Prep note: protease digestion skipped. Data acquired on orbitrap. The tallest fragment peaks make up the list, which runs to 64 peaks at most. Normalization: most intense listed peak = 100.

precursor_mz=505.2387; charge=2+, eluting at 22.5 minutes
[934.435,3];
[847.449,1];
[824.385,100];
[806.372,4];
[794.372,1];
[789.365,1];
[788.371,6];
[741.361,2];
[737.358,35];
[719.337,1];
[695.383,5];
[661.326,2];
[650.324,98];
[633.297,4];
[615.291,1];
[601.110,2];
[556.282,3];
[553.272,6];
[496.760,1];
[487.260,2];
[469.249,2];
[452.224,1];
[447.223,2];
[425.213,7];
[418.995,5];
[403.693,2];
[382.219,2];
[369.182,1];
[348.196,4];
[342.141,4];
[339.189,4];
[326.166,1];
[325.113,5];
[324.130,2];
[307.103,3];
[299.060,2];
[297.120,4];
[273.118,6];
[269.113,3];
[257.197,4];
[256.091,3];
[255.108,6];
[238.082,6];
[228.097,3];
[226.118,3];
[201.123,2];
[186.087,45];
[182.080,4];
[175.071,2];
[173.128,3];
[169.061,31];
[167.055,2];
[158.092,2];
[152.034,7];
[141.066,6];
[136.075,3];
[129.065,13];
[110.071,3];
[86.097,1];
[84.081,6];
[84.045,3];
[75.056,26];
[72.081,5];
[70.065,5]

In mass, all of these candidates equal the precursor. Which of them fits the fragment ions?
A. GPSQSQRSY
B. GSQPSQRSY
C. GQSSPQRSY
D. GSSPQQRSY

Candidate C.

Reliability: 99%
Fragment matches:
| m/z | ion |
|---|---|
| 70.07 | P immonium |
| 84.05 | Q-NH3 immonium |
| 136.08 | Y immonium |
| 158.09 | a2 |
| 169.06 | b2-NH3 |
| 175.07 | int SS |
| 182.08 | y1 |
| 186.09 | b2 |
| 226.12 | int PQ |
| 255.11 | b3-H2O |
| 256.09 | b3-NH3 |
| 269.11 | y2 |
| 273.12 | b3 |
| 342.14 | b4-H2O |
| 369.18 | y6 2+ |
| 382.22 | int PQR |
| 403.69 | y7-H2O 2+ |
| 425.21 | y3 |
| 469.25 | int SPQR |
| 553.27 | y4 |
| 633.30 | y5-NH3 |
| 650.32 | y5 |
| 737.36 | y6 |
| 741.36 | b7 |
| 806.37 | y7-H2O |
| 824.39 | y7 |
| 934.44 | y8-H2O |